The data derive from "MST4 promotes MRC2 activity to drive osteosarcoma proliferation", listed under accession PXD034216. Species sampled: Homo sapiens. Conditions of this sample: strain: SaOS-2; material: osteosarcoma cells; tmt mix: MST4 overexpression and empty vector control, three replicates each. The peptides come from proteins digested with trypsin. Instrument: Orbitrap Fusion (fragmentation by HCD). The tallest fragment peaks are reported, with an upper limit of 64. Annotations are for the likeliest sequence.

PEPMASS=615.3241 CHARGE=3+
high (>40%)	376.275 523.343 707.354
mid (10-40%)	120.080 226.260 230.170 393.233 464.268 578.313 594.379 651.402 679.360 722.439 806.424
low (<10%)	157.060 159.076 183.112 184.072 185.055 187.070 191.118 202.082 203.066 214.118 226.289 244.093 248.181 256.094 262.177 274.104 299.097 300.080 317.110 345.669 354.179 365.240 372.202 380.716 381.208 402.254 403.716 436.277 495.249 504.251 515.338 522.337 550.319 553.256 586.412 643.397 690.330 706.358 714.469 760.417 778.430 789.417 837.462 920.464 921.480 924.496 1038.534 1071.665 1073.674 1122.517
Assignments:
| m/z | ion |
|---|---|
| 376.275 | y1 +K(+229.16) |
| 523.343 | y2 +F |
| 262.177 | y2++ |
| 594.379 | y3 +A |
| 651.402 | y4 +G |
| 722.439 | y5 +A |
| 837.462 | y6 +D |
| 924.496 | y7 +S |
| 1038.534 | y8 +N |
| 393.233 | b1 +(+229.16)-Y |
| 464.268 | b2 +A |
| 578.313 | b3 +N |
| 707.354 | b4 +E |
| 806.424 | b5 +V |
| 920.464 | b6 +N |
| 1122.517 | b8 +SD |
| 690.330 | b4-NH3 |
| 365.240 | a1 |
| 436.277 | a2 |
| 550.319 | a3 |
| 679.360 | a4 |
| 778.430 | a5 |
| 159.076 | internal-DA-CO |
| 184.072 | internal-NS-H2O |
| 185.055 | internal-SD-H2O |
| 187.070 | internal-DA |
| 202.082 | internal-NS |
| 203.066 | internal-SD |
| 214.118 | internal-VN |
| 244.093 | internal-NE |
| 256.094 | internal-SDA-H2O |
| 274.104 | internal-SDA |
| 299.097 | internal-NSD-H2O |
| 317.110 | internal-NSD |
| 120.080 | imm(F) |
| 230.170 | cleaved tag |
Interpretation: (+229.16)-YANEVNSDAGAFK(+229.16) [99%]
Theoretical neutral mass: 1842.9518 Da | Error: -0.7 ppm | Share of listed intensity explained: 84% | Cleavages seen: 12 of 12 | Protein: Signal recognition particle subunit SRP68 (SRP68, Q9UHB9) | Measured neutral mass: 1842.950 Da